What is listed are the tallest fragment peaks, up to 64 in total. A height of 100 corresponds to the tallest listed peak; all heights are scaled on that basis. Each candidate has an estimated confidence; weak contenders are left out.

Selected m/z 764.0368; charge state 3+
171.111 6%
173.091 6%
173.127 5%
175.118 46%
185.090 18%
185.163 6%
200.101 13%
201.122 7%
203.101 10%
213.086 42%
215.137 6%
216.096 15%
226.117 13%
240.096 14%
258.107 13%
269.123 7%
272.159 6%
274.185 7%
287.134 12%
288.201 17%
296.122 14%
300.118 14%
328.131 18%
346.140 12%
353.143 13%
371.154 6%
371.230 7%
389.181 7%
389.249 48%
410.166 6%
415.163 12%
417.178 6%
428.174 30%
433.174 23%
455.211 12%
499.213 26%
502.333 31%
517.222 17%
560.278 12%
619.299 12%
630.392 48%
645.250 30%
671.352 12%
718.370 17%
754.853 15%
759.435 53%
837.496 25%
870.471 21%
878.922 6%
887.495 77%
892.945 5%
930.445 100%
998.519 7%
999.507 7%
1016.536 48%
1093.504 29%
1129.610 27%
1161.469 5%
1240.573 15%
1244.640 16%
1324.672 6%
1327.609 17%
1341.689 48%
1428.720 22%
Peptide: ETTGGAPTM[Oxidation]SPDLEQEQLTIR
Estimated confidence: 0.99
Chemical formula: C94H156N26O38S | Bond coverage: 13 of 20 | Neutral mass: 2289.089 Da
Assignments: 887.495 = y7, 759.435 = y6, 630.392 = y5, 1016.536 = y8, 389.249 = y3, 1341.689 = y11, 175.118 = y1, 213.086 = b2-H2O, 502.333 = y4, 645.250 = internal PTM[Oxidation]SPD, 428.174 = b5-H2O, 1129.610 = y9, 499.213 = b6-H2O, 433.174 = internal PTM[Oxidation]S, 1428.720 = y12, 870.471 = y7-NH3, 185.090 = internal SP, 328.131 = internal PTM[Oxidation]-H2O, 517.222 = b6, 288.201 = y2, 1244.640 = y10, 216.096 = internal TGG, 300.118 = internal SPD, 240.096 = internal EQ-H2O, 258.107 = internal EQ, 226.117 = internal GAP, 346.140 = internal PTM[Oxidation], 455.211 = internal PDLE, 671.352 = y11(2+), 287.134 = internal TGGA, 203.101 = a2, 999.507 = y8-NH3, 998.519 = y8-H2O, 1324.672 = y11-NH3, 371.154 = b4-H2O, 417.178 = internal APTM[Oxidation], 215.137 = internal LT, 878.922 = y15-NH3(2+), 1161.469 = b12

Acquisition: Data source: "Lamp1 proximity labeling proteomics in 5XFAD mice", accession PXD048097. Sample species: Mus musculus. Experimental condition: treatment: proximity labeling with Lamp1 bait. Digestion protease: trypsin. Precursors were fragmented using HCD; instrument: Q Exactive.